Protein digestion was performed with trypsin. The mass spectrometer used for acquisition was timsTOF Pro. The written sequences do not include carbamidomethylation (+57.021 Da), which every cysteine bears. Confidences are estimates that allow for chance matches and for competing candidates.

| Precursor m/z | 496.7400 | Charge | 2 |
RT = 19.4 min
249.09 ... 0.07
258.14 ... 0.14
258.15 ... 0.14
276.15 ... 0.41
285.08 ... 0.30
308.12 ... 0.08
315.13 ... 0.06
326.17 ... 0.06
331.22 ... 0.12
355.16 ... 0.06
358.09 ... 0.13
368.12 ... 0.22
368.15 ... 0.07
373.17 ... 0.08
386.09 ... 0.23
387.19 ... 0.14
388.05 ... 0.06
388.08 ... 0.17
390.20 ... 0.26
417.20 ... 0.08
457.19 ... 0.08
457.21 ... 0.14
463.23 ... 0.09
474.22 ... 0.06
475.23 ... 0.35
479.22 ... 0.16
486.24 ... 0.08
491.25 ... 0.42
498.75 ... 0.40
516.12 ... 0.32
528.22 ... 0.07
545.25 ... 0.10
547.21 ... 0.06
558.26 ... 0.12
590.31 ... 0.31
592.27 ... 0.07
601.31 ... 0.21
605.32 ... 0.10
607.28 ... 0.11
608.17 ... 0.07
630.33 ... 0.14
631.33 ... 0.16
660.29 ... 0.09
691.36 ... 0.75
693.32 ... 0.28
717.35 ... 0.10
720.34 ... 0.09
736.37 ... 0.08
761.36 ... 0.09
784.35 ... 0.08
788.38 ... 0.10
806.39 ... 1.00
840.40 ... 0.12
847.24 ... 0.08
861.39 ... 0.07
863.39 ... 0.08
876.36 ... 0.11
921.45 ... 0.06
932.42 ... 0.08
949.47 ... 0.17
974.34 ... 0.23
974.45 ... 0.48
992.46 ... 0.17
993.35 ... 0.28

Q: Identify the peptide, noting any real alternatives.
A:
1) WDTVTNEK (99%)

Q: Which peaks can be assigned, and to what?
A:
  258.15 y(2)-H2O
  276.15 y(2)
  373.17 y(3)-NH3
  390.20 y(3)
  417.20 internal DTVT
  474.22 y(4)-NH3
  491.25 y(4)
  590.31 y(5)
  691.36 y(6)
  788.38 y(7)-H2O
  806.39 y(7)
  992.46 p

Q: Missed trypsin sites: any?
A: No.

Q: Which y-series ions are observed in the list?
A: y2, y3, y4, y5, y6 and y7.